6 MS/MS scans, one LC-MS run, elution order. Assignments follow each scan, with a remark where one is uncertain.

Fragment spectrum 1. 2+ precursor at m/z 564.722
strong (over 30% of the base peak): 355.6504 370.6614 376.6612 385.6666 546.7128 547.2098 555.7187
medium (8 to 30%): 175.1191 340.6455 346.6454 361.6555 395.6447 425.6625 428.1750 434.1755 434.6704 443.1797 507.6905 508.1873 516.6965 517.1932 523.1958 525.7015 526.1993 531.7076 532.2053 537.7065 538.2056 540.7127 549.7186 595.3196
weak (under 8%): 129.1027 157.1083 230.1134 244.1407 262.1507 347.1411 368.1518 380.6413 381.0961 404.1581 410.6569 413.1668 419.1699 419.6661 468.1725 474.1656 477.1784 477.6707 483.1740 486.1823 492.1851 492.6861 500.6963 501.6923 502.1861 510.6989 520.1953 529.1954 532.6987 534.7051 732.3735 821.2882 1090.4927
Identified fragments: prec-H2O++ (555.7187) | y(1) (175.1191) | y(7)++ (443.1797) | y(7)-H2O++ (434.1755) | y(7)-NH3++ (434.6704) | y(5) (595.3196) | y(2) (262.1507) | y(1)-H2O (157.1083) | b(8)++ (477.6707) | y(6) (732.3735) | y(2)-H2O (244.1407) | y(8)-NH3++ (492.1851) | y(8)++ (500.6963)
Assignment: QDDHGYISR with a calcium ion in place of two protons (+37.947 Da) (unlocalised) (strong)

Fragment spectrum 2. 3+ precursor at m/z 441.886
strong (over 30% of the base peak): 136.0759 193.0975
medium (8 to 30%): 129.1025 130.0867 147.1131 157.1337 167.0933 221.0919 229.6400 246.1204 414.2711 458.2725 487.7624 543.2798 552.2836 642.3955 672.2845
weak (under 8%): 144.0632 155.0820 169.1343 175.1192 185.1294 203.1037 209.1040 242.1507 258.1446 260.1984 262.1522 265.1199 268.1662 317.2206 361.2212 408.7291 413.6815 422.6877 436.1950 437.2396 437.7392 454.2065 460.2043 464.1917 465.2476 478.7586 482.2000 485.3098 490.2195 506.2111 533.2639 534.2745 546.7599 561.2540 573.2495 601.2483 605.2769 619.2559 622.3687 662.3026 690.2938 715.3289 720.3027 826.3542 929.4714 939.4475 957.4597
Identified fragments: Y immonium (136.0759) | a(2) (193.0975) | y(1)-H2O (129.1025) | y(4) (414.2711) | y(1) (147.1131) | y(10)-H2O++ (543.2798) | y(9)++ (487.7624) | y(1)-NH3 (130.0867) | y(10)++ (552.2836) | b(2) (221.0919) | y(6) (622.3687) | y(7)++ (408.7291) | y(8)++ (437.2396) | y(8)++ M+1 (437.7392) | y(5) (485.3098) | int PG (155.0820) | int PGL (268.1662) | y(3) (317.2206) | int ETGH[+57.0215] (482.2000) | int TGH[+57.0215]H (490.2195) | y(2) (260.1984) | int HA (209.1040) | y(9)-H2O++ (478.7586) | int GH[+57.0215]HA (460.2043)
Assignment: GYETGH[+57.0215]HAPGLK (moderate)

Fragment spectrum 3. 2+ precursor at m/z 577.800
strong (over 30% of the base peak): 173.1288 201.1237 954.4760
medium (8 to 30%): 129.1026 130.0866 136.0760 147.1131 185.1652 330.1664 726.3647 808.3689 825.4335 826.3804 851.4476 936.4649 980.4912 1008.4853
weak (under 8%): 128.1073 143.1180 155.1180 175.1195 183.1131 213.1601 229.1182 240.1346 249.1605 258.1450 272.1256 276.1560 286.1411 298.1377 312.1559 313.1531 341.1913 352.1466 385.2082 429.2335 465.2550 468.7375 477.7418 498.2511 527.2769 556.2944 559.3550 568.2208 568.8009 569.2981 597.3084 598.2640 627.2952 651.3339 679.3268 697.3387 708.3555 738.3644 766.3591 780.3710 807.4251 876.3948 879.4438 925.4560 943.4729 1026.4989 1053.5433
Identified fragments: a(2) (173.1288) | y(8) (954.4760) | b(2) (201.1237) | y(7) (825.4335) | y(6) (726.3647) | y(8)-H2O (936.4649) | y(1)-H2O (129.1026) | b(9) (1008.4853) | y(1) (147.1131) | a(8) (851.4476) | b(3) (330.1664) | y(1)-NH3 (130.0866) | a(9) (980.4912) | y(9)++ (527.2769) | y(2)-H2O (258.1450) | b(7) (766.3591) | y(5) (627.2952) | b(6) (679.3268) | b(8) (879.4438) | y(8)++ (477.7418) | y(9) (1053.5433) | int VE (229.1182) | y(2) (276.1560) | a(7) (738.3644) | y(7)-H2O (807.4251) | a(6) (651.3339) | b(2)-H2O (183.1131) | b(4) (429.2335) | y(8)-H2O++ (468.7375) | y(6)-H2O (708.3555) | b(3)-H2O (312.1559) | int E[+21.9819]SI (352.1466)
Assignment: TVEVVESIEK plus a sodium ion in place of a proton (+21.982 Da), site not determined (strong)

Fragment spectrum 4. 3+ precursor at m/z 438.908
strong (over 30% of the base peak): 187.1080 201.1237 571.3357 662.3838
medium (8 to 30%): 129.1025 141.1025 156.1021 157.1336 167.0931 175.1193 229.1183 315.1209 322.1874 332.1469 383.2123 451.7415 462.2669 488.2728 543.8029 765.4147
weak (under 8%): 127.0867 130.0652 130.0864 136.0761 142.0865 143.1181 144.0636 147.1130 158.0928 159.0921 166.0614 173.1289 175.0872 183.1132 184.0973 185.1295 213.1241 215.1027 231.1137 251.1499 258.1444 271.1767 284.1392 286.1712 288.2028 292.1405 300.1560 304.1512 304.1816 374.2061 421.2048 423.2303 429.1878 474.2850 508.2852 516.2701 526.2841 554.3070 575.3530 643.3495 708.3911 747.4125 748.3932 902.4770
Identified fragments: a(2) (201.1237) | y(4) (571.3357) | y(5) (765.4147) | y(1) (175.1193) | y(6)++ (451.7415) | int AIH (322.1874) | y(5)++ (383.2123) | y(8)++ (543.8029) | int HH[+57.0215] (332.1469) | b(2) (229.1183) | int IA-CO (157.1336) | y(2) (288.2028) | y(6) (902.4770) | y(3) (474.2850) | int AIHH[+57.0215] (516.2701) | int PW (284.1392) | int IH (251.1499) | y(4)-NH3 (554.3070) | y(7)++ (508.2852) | b(3) (300.1560) | y(2)-NH3 (271.1767) | int HH[+57.0215]-CO (304.1512) | y(1)-NH3 (158.0928) | int H[+57.0215]P (292.1405) | W immonium (159.0921) | y(5)-NH3 (748.3932) | y(4)++ (286.1712) | int IA (185.1295)
Assignment: DIAIHH[+57.0215]PWIR (moderate)

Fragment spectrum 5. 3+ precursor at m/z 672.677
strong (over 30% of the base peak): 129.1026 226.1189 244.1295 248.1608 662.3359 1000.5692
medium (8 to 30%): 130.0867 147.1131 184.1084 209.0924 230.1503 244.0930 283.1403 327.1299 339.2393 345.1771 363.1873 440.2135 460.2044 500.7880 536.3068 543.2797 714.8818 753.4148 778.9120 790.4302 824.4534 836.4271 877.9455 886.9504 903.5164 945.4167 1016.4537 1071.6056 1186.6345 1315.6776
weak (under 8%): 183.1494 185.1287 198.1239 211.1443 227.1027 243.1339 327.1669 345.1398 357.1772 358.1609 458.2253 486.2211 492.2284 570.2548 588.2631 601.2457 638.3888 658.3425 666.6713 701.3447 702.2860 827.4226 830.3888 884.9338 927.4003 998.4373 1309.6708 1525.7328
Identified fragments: y(1)-H2O (129.1026) | y(2) (248.1608) | b(2)-H2O (226.1189) | y(9) (1000.5692) | y(6) (662.3359) | b(2) (244.1295) | y(17)++ (886.9504) | y(7) (790.4302) | b(3) (345.1771) | y(16)++ (836.4271) | y(10)++ (536.3068) | y(15)++ (778.9120) | y(1) (147.1131) | y(10) (1071.6056) | y(9)++ (500.7880) | y(11) (1186.6345) | int N[+0.9840]GA (244.0930) | b(4) (460.2044) | b(9) (945.4167) | int PLK (339.2393) | y(12) (1315.6776) | y(2)-H2O (230.1503) | y(3) (363.1873) | y(1)-NH3 (130.0867) | y(8) (903.5164) | b(10) (1016.4537) | y(13)++ (714.8818) | y(17)-H2O++ (877.9455) | int PL-CO (183.1494) | b(3)-H2O (327.1669) | b(6) (588.2631) | b(2)-NH3 (227.1027) | y(4) (492.2284) | int LED (358.1609) | int TN[+0.9840]GA (345.1398) | int PL (211.1443) | int LE (243.1339) | b(7) (701.3447) | prec-H2O+++ (666.6713) | y(12)++ (658.3425) | b(8) (830.3888) | int PLKGLE (638.3888) | int AL (185.1287) | int N[+0.9840]GAL (357.1772) | b(16)++ (827.4226) | b(9)-H2O (927.4003) | b(6)-H2O (570.2548) | b(17)++ (884.9338) | b(10)-H2O (998.4373)
Assignment: DKTN[+0.9840]GALEDAPLKGLEDTK (very strong)
Chemical formula: C85H142N22O34
Order not shown by the fragments: D1-K2, G5-A6, G14-L15

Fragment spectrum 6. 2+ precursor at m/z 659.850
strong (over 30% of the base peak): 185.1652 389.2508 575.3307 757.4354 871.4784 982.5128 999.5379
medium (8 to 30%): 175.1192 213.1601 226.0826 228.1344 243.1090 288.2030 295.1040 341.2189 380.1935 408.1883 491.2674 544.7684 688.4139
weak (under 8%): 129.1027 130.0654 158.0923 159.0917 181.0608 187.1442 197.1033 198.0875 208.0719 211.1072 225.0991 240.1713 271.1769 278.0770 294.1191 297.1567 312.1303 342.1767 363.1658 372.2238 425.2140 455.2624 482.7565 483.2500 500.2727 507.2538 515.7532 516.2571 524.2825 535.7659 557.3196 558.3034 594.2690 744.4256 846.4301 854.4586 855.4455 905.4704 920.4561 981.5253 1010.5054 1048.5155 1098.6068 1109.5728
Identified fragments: no ion series assigned
Assignment: not identified

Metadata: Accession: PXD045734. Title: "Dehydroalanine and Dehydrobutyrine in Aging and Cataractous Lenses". The sample analysed here came from Homo sapiens. Sample conditions: material: lens fiber cells; extract: urea-insoluble fraction. Digestion enzyme: trypsin. These are HCD spectra acquired on Q Exactive.